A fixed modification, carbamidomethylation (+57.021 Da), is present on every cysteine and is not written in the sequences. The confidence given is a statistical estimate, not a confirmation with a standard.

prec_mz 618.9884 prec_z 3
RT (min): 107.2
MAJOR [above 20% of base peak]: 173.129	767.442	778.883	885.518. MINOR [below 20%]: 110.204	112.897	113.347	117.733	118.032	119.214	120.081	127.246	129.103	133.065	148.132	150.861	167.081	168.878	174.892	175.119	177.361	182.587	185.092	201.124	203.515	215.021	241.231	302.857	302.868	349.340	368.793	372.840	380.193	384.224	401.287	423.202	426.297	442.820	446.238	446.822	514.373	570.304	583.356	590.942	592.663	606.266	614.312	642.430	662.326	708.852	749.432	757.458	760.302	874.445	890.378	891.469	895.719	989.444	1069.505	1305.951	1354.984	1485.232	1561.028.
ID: LDGHGT(+79.97)VPLGADQILLR, probability 0.99
Monoisotopic mass: 1853.9401 Da; Mass error: +1.8 ppm; Matched intensity: 22%; Bonds covered: 8 of 16; From protein: Phospholipid-transporting ATPase IA (ATP8A1, Q9Y2Q0); Location: 237-253; Organism: Homo sapiens; Measured neutral mass: 1853.943 Da; Order not shown by the fragments: L1-H4, G5-V7, P8-L9, G10-A11
Peak assignments:
  175.12 y1
  201.12 a2
  380.19 b8-98^2
  401.29 y3
  423.20 b4
  514.37 y4
  642.43 y5
  662.33 b7-98
  757.46 y6
  760.30 b7
  885.52 y8

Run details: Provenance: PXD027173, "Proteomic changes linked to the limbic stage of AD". The sample material stems from Homo sapiens. Conditions of this sample: material: brain tissue, entorhinal cortex; clinical group: Alzheimer's disease (Braak stage III-IV); extract: Fe(III)-IMAC phosphopeptide enrichment. Digested with trypsin. Instrument: Q Exactive HF (fragmentation by HCD).